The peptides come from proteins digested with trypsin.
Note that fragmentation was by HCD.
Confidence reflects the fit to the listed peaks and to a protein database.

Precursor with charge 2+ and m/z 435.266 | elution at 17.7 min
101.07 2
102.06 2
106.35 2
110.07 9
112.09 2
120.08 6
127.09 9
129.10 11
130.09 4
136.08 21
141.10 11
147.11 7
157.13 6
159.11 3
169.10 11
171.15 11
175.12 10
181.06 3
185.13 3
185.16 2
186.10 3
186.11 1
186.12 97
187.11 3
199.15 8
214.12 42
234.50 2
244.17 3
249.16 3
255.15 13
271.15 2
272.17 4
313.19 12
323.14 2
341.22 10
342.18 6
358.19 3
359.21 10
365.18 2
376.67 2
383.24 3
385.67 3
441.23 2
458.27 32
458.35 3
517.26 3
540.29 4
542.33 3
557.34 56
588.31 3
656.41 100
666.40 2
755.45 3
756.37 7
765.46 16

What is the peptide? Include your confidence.
* NVVVVSPR (prob. 0.99)

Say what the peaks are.
y1 = 175.12, y2 = 272.17, y3 = 359.21, y4 = 458.27, y5 = 557.34, y6 = 656.41, b2 = 214.12, b3 = 313.19, y2-17 = 255.15, y3-17 = 342.18, a2 = 186.12, int. VS-28 = 159.11, int. VS-18 = 169.10, int. VV-28 = 171.15, int. VS = 187.11, int. VV = 199.15, imm R-17 = 112.09